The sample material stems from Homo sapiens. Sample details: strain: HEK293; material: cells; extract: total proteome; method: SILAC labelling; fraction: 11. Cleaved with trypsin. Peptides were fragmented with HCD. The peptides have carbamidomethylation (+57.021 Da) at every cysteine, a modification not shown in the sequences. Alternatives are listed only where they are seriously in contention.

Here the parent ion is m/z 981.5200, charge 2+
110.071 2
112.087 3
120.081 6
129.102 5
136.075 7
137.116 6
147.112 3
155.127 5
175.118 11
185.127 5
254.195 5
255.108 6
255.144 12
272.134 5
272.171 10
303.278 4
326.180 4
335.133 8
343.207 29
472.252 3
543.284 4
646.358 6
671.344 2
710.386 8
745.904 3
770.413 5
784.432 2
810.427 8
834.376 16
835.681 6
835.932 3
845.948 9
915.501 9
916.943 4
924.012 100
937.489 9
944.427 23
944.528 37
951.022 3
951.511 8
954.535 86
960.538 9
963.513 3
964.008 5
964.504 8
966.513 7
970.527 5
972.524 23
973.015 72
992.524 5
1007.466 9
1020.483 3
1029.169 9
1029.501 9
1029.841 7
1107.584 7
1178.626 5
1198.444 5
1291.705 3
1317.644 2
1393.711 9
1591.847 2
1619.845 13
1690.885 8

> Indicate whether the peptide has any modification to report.
No modification to report.

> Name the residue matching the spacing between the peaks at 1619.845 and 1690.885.
Between the peaks lies a gap of 71.040, matching alanine (A), for which the residue mass is 71.037.

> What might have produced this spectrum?
DRLALSQAHSLVQAEAPR
Certainty: 90%

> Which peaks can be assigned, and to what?
ion	m/z
y17++	924.012
parent-NH3++	973.015
y3	343.207
parent-H2O++	972.524
b15	1619.845
y2-NH3	255.144
y1	175.118
y2	272.171
y17-NH3++	915.501
y13	1393.711
b16++	845.948
b16	1690.885
b15++	810.427
b13++	710.386
y10	1107.584
b12++	646.358
b2-NH3	255.108
y11	1178.626
b9	992.524
b2	272.134
int(LA)	185.127
y9	970.527
y7	770.413
y3-NH3	326.180
y5	543.284
b14++	745.904
b12	1291.705
y4	472.252
imm R-NH3	112.087
y6	671.344
b7	784.432
a15	1591.847
imm H	110.071

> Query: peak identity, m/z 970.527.
The peak at m/z 970.527 belongs to y9, i.e. the last 9 residues (SLVQAEAPR), charge 1+.

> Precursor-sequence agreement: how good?
The mass error is -9.6 ppm, as the calculated m/z is 981.5294.